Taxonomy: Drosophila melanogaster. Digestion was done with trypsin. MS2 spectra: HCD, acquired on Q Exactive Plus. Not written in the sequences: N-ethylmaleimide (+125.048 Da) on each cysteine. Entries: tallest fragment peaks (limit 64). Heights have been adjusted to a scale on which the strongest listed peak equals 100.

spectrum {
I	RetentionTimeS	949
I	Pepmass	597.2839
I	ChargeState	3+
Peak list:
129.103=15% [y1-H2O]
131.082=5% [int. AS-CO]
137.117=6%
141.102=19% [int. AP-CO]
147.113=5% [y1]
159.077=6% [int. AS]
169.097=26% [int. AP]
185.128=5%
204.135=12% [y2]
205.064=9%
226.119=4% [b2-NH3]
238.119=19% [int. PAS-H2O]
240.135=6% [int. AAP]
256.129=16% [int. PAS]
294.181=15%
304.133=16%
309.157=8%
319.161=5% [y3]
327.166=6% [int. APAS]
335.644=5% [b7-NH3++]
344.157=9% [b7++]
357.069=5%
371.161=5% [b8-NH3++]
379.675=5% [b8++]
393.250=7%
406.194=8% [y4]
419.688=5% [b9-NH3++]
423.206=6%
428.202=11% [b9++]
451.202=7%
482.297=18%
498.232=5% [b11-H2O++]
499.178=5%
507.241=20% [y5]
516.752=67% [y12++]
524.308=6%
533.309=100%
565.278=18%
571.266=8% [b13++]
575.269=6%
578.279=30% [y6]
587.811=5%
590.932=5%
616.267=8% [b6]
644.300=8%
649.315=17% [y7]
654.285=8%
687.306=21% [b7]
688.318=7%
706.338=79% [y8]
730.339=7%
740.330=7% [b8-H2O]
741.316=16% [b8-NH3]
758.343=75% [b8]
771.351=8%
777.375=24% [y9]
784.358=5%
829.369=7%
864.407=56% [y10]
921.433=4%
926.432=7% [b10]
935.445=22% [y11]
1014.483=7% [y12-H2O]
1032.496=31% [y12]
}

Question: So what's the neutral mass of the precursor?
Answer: The m/z less the proton mass (1.00728), all multiplied by 3, is 1788.830 Da.

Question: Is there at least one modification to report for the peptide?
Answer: No, none.

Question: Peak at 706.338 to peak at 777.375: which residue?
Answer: Gap 71.037: alanine (A), residue mass 71.037.

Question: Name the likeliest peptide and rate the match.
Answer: NKNGSDAAPASAGAATSDGK
Chance of being right: 99%

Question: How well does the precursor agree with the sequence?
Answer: Calculated m/z: 597.2819; error: +3.4 ppm.